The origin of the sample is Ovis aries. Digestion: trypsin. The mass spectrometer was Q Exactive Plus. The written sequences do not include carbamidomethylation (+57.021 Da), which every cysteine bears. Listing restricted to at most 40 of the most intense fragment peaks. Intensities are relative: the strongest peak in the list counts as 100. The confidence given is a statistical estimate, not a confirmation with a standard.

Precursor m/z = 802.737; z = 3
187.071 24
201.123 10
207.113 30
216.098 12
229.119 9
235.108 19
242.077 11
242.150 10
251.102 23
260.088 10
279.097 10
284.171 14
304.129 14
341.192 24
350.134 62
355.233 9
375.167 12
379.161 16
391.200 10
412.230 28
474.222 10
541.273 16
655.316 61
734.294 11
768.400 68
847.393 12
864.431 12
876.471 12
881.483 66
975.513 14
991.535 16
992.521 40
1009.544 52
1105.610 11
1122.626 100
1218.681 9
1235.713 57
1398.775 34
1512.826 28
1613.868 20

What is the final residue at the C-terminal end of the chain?
Lysine, K.

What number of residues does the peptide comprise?
Number of residues: 22.

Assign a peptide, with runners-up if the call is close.
ADYAGSDLTNYLLQLLNEAGHK
Confidence: 0.99

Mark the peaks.
1122.63	y10
768.40	y7
881.48	y8
350.13	b3
655.32	y6
1235.71	y11
1009.54	y9
992.52	y9-NH3
1398.78	y12
207.11	int YA-CO
412.23	y4
1512.83	y13
187.07	b2
341.19	y3
251.10	int DY-CO
1613.87	y14
235.11	int YA
541.27	y5
379.16	int TNY
991.54	y9-H2O
284.17	y2
216.10	int TN
1105.61	y10-NH3
242.08	int GSD-H2O
260.09	int GSD
242.15	int LQ
201.12	int DL-CO
279.10	int DY
391.20	int NYL
1218.68	y11-NH3
355.23	int LLQ
229.12	int DL

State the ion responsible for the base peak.
What appears at m/z 1122.626 is y10, namely the last 10 residues (LQLLNEAGHK), charge 1+.

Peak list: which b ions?
b2 and b3.

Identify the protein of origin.
Actin like 7B (ACTL7B, A0AC11D4L9), residues 336 to 357 (shared; other genes: 1).

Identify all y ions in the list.
y2, y3, y4, y5, y6, y7, y8, y9, y10, y11, y12, y13 and y14.